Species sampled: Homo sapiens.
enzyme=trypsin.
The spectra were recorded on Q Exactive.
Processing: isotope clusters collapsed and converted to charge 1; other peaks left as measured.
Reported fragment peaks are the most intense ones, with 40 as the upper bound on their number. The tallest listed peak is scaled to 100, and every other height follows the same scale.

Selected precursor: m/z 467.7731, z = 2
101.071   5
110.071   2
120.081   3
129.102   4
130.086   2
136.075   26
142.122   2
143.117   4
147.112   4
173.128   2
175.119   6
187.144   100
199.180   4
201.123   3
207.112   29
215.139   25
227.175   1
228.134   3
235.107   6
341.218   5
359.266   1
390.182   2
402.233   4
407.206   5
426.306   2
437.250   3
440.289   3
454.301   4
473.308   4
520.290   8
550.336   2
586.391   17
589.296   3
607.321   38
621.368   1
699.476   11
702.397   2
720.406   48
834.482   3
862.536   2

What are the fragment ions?
* 175.119 = y1 +R
* 407.206 = y3 +MT
* 520.290 = y4 +L
* 607.321 = y5 +S
* 720.406 = y6 +L
* 215.139 = b2 +TI
* 390.182 = y3-NH3
* 702.397 = y6-H2O
* 187.144 = a2
* 173.128 = int(LS-CO)
* 199.180 = int(IL-CO)
* 201.123 = int(LS)
* 227.175 = int(IL)

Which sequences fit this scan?
TILSLMTR, secure

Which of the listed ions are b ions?
b2.